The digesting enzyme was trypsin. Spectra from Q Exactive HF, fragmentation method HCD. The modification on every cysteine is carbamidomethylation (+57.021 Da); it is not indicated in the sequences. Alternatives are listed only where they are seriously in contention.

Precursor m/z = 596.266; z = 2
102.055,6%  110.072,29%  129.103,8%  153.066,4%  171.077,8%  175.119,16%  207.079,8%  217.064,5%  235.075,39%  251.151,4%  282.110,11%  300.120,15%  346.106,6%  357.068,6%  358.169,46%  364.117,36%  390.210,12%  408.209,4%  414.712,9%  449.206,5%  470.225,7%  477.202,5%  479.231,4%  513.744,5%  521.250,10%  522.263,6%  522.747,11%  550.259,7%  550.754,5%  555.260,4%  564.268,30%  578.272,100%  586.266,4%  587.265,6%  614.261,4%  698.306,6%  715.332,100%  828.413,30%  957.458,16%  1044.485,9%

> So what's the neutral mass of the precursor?
1190.517 Da, where the mass equals 2 times (m/z − 1.00728).

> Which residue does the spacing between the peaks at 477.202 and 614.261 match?
The step is 137.059; histidine (H) has residue mass 137.059 and matches it.

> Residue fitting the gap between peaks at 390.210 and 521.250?
The spacing of 131.040 matches methionine (M), whose residue mass is 131.040.

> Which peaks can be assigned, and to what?
102.055 imm. E, 110.072 imm. H, 171.077 b2-CH4SO+, 175.119 y1+, 207.079 a2+, 217.064 b2-H2O+, 235.075 b2+, 251.151 int IH, 300.120 b3-CH4SO+, 346.106 b3-H2O+, 358.169 y6++, 364.117 b3+, 390.210 y3+, 414.712 y7++, 449.206 a4+, 470.225 y8-H2O++, 477.202 b4+, 479.231 y8++, 513.744 y9-H2O++, 521.250 y4+, 522.747 y9++, 550.259 b5-CH4SO+, 564.268 parent-CH4SO++, 578.272 y5+, 586.266 a5+, 587.265 parent-H2O++, 614.261 b5+, 698.306 y6-NH3+, 715.332 y6+, 828.413 y7+, 957.458 y8+, 1044.485 y9+

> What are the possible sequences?
1) M(ox)SEIHGMSQR | 0.99

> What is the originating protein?
Indole pyruvate ferredoxin/flavodoxin oxidoreductase (iorB, Q181W6), residues 35 to 44.

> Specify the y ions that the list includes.
y1, y3, y4, y5, y6, y7, y8 and y9.

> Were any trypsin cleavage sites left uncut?
Zero.